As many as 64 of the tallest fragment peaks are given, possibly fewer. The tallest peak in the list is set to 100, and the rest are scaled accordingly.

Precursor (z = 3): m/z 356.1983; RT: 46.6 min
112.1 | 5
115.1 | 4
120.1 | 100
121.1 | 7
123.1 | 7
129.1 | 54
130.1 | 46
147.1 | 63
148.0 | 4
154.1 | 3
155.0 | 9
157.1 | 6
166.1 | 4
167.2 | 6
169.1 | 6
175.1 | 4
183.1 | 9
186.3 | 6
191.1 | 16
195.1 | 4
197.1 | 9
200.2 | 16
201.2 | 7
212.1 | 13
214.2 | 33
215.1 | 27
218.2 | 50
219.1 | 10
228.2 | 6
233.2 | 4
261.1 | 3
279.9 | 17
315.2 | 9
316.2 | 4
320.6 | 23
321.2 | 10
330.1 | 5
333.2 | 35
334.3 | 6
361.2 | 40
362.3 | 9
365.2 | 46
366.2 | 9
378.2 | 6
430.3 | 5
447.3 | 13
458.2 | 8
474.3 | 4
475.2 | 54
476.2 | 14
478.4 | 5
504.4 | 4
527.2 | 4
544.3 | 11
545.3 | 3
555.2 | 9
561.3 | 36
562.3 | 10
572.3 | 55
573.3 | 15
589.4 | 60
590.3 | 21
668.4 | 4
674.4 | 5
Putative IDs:
- RGFNNIFAK | secure
Elemental formula: C49H75N15O12
Theoretical neutral mass: 1065.5720 Da
Explained intensity: 58%
Cleavages seen: 7 of 8
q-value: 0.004
Residues whose order the peaks leave open: R1-G2
Marked peaks:
mz,ion
147.1,y1
218.2,y2
365.2,y3
183.1,y3²⁺
478.4,y4
214.2,b2
361.2,b3
475.2,b4
589.4,b5
200.2,y2-H2O
197.1,b2-NH3
458.2,b4-NH3
333.2,a3
129.1,a1 or y1-H2O
120.1,Imm-F
362.3,b3 iso1
366.2,y3 iso1
476.2,b4 iso1
590.3,b5 iso1

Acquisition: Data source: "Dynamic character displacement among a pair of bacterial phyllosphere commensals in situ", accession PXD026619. Species listed for the study: Rhizobium sp. Leaf68 and Sphingomonas sp. Leaf257. Peptides were produced with trypsin as the protease. MS/MS on Orbitrap Fusion, fragmentation by HCD. Fragment m/z values are accurate only to about 0.5.